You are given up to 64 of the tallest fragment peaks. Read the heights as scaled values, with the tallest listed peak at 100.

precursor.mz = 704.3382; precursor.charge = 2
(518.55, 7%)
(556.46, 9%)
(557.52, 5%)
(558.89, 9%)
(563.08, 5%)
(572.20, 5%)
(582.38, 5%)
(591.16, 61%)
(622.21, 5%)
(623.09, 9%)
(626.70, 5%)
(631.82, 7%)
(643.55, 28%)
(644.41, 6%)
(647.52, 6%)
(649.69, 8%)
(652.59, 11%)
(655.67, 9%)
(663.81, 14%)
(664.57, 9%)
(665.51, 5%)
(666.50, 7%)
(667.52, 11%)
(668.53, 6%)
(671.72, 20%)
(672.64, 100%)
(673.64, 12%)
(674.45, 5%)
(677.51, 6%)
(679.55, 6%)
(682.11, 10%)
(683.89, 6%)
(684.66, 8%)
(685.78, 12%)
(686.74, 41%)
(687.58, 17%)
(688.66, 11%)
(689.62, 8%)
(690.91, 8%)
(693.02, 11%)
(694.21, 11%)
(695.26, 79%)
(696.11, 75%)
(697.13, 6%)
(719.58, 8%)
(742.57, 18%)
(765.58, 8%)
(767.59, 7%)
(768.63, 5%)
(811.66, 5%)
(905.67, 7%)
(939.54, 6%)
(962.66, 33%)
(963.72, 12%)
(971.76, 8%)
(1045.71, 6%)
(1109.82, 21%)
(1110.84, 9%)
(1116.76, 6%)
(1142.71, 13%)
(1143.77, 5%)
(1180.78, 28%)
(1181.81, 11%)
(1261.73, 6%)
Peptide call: NIAM[Oxidation]GYVSTGNHK - 99%
PTMs: oxidation on M4
Elemental formula: C59H94N18O20S
Monoisotopic mass: 1406.6612 Da
Precursor error: +0.4 ppm
Precursor neutral mass: 1406.662 Da
Assigned peaks:
| m/z | ion |
|---|---|
| 695.26 | precursor-H2O²⁺ |
| 591.16 | y11²⁺ |
| 962.66 | y9 |
| 1180.78 | y11 |
| 643.55 | y6 |
| 1109.82 | y10 |
| 742.57 | y7 |
| 963.72 | y9 iso1 |
| 1181.81 | y11 iso1 |
| 556.46 | y5 |
| 1110.84 | y10 iso1 |
| 765.58 | b7 |
| 666.50 | b6 |
| 905.67 | y8 |
| 644.41 | y6 iso1 |
| 1261.73 | b12 |
| 647.52 | y12²⁺ |

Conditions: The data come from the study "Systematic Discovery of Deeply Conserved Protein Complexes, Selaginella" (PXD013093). The sample analysed here came from Selaginella moellendorffii. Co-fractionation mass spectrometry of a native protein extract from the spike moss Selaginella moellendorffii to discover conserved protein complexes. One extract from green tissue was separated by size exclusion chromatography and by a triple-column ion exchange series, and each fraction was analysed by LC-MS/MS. Proteins were cut into peptides with trypsin. Measured on Orbitrap Fusion Lumos. Fragment m/z values are accurate only to about 0.5.